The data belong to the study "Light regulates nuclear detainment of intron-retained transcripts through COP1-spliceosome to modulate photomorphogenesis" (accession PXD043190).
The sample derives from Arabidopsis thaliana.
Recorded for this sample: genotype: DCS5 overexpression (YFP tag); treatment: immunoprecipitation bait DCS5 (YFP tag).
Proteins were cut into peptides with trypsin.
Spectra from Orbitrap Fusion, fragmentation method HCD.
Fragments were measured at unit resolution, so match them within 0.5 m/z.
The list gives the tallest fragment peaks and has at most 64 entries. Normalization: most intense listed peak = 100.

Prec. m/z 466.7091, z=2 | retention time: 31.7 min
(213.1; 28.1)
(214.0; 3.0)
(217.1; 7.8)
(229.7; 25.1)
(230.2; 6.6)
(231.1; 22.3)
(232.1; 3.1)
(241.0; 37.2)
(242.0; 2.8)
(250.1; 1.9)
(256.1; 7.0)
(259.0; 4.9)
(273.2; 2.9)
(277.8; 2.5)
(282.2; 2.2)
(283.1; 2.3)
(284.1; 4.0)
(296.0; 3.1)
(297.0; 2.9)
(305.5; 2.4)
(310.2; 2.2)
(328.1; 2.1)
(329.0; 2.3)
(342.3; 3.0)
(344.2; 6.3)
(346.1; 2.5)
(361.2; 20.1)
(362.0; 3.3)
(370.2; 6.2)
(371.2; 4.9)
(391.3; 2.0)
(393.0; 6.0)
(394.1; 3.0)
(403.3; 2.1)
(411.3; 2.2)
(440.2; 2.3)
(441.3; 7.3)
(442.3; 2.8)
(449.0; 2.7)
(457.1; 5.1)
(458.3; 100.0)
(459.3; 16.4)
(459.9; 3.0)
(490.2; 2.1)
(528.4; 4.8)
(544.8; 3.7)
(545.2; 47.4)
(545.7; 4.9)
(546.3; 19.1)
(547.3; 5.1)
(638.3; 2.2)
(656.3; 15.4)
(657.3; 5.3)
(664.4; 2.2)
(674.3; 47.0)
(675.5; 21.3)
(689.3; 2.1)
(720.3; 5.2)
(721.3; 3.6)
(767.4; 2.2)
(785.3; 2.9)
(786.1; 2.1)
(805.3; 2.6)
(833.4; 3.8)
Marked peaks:
m/z 361.2: y2 +WR
m/z 545.2: y4 +SP
m/z 674.3: y5 +E
m/z 259.0: b2 +EE
m/z 344.2: y2-NH3
m/z 440.2: y3-H2O
m/z 441.3: y3-NH3
m/z 656.3: y5-H2O
m/z 785.3: y6-H2O
m/z 241.0: b2-H2O
m/z 370.2: b3-H2O
m/z 457.1: b4-H2O
m/z 231.1: a2
m/z 362.0: y2 iso1
m/z 442.3: y3-NH3 iso1
m/z 675.5: y5 iso1
Candidate sequences:
1. EEESPWR (95%)
Mods: none | Chemical formula: C40H57N11O15 | Calculated monoisotopic mass: 931.4036 Da | Share of listed intensity explained: 43% | Bond coverage: 3 of 6 | Precursor neutral mass: 931.404 Da | Stretches of unproven order: S4-P5, W6-R7